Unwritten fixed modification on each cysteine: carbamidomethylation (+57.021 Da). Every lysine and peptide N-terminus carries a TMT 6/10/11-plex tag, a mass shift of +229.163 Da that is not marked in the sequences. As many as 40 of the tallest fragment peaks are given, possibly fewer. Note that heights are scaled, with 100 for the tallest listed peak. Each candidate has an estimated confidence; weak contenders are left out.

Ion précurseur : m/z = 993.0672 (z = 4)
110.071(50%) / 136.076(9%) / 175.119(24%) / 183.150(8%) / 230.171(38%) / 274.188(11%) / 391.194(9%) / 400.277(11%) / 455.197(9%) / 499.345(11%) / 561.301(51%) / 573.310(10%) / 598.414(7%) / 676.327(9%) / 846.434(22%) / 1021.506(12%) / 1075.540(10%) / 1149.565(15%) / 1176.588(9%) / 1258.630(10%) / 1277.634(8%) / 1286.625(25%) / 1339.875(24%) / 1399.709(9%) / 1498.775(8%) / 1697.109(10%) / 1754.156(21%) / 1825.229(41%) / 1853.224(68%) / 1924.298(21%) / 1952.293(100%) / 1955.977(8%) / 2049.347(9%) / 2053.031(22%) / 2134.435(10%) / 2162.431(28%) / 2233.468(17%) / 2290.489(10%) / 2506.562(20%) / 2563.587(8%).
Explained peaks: 175.119: y1 +R | 391.194: y3 +SE | 561.301: y5 +GL | 676.327: y6 +D | 846.434: y8 +GL | 1075.540: y10 +TQ | 1176.588: y11 +T | 1277.634: y12 +T | 400.277: b2 +GI | 499.345: b3 +V | 598.414: b4 +V | 1339.875: b9 | 1754.156: b11 +KG | 1853.224: b12 +V | 1952.293: b13 +V | 2049.347: b14 +P | 2162.431: b15 +L | 2233.468: b16 +A | 2290.489: b17 +G | 2506.562: b19 +TD | 2563.587: b20 +G | 1825.229: a12 | 1924.298: a13 | 2134.435: a15 | 230.171: cleaved tag
First choice: GIVVGIKVDKGVVPLAGTDGETTTQGLDGLSER [confident]
Mods: only the fixed ones
Molecular formula: C165[13C]12H301N42[15N]3O56
Theoretical neutral mass: 3968.2402 Da
Precursor error: -0.1 ppm
Explained intensity: 73%
Precursor neutral mass: 3968.240 Da
Residues the ladder does not order: G1-I2, G5-D9, K10-G11, T18-D19, T24-Q25, G26-L27, G29-L30, S31-E32

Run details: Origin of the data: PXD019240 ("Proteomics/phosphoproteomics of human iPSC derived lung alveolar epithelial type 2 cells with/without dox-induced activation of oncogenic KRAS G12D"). Taxonomy: Homo sapiens. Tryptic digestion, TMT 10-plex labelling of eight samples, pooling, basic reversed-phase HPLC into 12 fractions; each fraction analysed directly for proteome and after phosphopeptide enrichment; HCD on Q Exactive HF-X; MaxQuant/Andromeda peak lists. The protease used was trypsin. Mass spectrometer used: Q Exactive HF-X. Peaks come from MaxQuant's processed lists, in which most multiply charged fragments are given as 1+.